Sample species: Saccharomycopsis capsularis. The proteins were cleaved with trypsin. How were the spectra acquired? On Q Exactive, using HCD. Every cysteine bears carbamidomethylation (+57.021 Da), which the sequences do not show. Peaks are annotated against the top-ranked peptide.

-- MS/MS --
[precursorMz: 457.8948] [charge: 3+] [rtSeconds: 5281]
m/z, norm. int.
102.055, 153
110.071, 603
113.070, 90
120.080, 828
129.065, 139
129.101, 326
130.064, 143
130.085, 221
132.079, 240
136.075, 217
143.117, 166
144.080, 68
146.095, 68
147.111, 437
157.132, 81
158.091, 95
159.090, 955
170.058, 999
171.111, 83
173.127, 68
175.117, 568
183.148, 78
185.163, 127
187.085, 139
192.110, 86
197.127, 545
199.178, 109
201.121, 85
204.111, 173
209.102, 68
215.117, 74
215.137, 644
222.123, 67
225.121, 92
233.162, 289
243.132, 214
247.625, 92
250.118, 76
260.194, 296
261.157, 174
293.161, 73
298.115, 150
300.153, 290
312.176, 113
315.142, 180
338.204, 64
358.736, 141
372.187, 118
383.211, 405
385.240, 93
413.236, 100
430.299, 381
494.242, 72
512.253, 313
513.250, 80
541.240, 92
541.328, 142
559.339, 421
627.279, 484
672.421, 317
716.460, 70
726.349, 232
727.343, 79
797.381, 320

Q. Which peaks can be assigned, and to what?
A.
  175.117 y_1
  312.176 y_2
  383.211 y_3
  192.110 y_3(2+)
  512.253 y_4
  627.279 y_5
  726.349 y_6
  797.381 y_7
  315.142 b_2
  158.091 y_1-NH3
  494.242 y_4-H2O
  247.625 y_4-H2O(2+)
  298.115 b_2-NH3
  102.055 immonium E
  110.071 immonium H
  120.080 immonium F
  159.090 immonium W

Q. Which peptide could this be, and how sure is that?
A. WQFLAVDEAHR
P(correct): 90%
Runners-up: none close

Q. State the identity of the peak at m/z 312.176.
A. The peak at m/z 312.176 is y_2: the last 2 residues (HR), charge 1+.

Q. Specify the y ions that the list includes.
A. y1, y2, y3, y4, y5, y6 and y7.

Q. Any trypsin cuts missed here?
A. Zero missed sites.